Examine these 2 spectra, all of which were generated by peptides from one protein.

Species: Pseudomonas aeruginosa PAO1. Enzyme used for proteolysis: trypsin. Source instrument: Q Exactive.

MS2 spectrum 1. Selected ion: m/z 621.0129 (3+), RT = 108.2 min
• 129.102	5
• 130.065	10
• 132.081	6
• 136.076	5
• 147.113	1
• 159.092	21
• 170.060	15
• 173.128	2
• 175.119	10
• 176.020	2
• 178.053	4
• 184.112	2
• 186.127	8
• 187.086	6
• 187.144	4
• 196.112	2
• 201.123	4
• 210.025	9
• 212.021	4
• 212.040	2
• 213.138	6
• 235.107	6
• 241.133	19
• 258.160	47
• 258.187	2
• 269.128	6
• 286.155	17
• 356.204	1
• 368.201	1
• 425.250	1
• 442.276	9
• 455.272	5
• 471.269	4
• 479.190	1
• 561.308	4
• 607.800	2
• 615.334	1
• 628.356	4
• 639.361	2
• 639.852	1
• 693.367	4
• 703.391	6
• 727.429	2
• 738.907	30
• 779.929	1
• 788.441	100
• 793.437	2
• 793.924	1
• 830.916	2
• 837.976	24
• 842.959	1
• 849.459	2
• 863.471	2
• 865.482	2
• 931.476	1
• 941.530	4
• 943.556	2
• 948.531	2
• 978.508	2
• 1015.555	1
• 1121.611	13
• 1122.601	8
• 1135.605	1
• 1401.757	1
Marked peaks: 175.119 -> y1; 442.276 -> y4; 628.356 -> y5; 727.429 -> y6; 1121.611 -> y10; 561.308 -> y10++; 639.361 -> y11++; 703.391 -> y12++; 738.907 -> y13++; 788.441 -> y14++; 837.976 -> y15++; 286.155 -> b2; 425.250 -> y4-NH3; 779.929 -> y14-NH3++; 258.160 -> a2; 615.334 -> prec-NH3+++; 356.204 -> internal-AQR; 455.272 -> internal-VAQR; 159.092 -> Imm-W
Top hit: WVVAQRPPAEVWPVAR
Confidence: confident, 99%

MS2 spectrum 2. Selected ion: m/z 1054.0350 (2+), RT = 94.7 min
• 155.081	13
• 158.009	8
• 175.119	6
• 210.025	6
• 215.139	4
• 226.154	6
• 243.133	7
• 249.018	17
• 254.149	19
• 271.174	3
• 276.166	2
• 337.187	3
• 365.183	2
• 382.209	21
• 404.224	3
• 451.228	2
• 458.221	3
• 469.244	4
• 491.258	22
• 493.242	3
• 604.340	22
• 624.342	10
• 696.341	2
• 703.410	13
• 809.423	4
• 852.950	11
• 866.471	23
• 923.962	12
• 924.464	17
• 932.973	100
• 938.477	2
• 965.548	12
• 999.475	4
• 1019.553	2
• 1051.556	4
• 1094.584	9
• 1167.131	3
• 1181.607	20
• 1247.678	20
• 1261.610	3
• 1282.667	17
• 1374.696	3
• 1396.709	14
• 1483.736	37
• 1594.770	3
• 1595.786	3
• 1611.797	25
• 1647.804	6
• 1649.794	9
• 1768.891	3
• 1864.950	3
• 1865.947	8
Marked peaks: 175.119 -> y1; 276.166 -> y2; 404.224 -> y3; 491.258 -> y4; 604.340 -> y5; 703.410 -> y6; 866.471 -> y7; 965.548 -> y8; 1094.584 -> y9; 1181.607 -> y10; 1282.667 -> y11; 1396.709 -> y12; 1483.736 -> y13; 1611.797 -> y14; 1864.950 -> y17; 932.973 -> y17++; 243.133 -> b2; 624.342 -> b6; 1594.770 -> y14-NH3; 923.962 -> y17-H2O++; 924.464 -> y17-NH3++; 215.139 -> a2; 155.081 -> internal-PG; 254.149 -> internal-PGV; 382.209 -> internal-PGVQ; 1595.786 -> y14-NH3 13C
Top hit: IEPGVQSNTSEVYVLSQTR
Confidence: confident, 99%

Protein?
Outer membrane protein assembly factor BamC (PA1011, Q9I4W2).

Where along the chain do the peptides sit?
WVVAQRPPAEVWPVAR (104-119), IEPGVQSNTSEVYVLSQTR (176-194).

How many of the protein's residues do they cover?
A total of 35 of 396 residues (9%).